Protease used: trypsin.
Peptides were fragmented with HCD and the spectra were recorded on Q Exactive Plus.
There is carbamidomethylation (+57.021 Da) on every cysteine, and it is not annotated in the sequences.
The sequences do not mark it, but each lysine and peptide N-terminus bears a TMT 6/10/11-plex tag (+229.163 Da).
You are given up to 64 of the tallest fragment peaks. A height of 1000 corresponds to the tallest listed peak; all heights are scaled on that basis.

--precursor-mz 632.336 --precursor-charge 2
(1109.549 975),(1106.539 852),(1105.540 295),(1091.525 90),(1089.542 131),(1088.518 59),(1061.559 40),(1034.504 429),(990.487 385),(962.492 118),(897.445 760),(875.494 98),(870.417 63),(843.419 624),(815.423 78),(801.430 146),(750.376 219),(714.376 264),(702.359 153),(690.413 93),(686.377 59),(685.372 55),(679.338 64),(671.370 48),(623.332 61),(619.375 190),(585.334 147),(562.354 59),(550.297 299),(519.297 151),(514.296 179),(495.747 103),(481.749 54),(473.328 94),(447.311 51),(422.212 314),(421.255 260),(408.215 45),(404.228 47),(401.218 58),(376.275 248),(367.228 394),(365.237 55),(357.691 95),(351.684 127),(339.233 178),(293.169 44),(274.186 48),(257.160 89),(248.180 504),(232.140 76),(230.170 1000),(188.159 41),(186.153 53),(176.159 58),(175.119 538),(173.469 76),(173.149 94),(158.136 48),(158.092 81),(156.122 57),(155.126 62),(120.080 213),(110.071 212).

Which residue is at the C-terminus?
R, arginine.

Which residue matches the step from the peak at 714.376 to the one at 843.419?
The step is 129.043; glutamate (E) has residue mass 129.043 and matches it.

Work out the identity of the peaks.
imm(H) at 110.071 | imm(F) at 120.080 | y(1)-NH3 at 158.092 | y(1) at 175.119 | whole tag at 230.170 | y(2)-NH3 at 257.160 | y(2) at 274.186 | a(1) at 339.233 | b(4)++ at 357.691 | b(1) at 367.228 | y(3)-NH3 at 404.228 | y(3) at 421.255 | b(5)++ at 422.212 | b(6)++ at 495.747 | b(2) at 514.296 | y(4) at 550.297 | b(3) at 585.334 | prec-H2O++ at 623.332 | y(5) at 679.338 | a(4) at 686.377 | b(4) at 714.376 | y(6) at 750.376 | a(5) at 815.423 | b(5) at 843.419 | y(7) at 897.445 | a(6) at 962.492 | b(6) at 990.487

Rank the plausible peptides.
HFAEEFVR
Certainty: 99%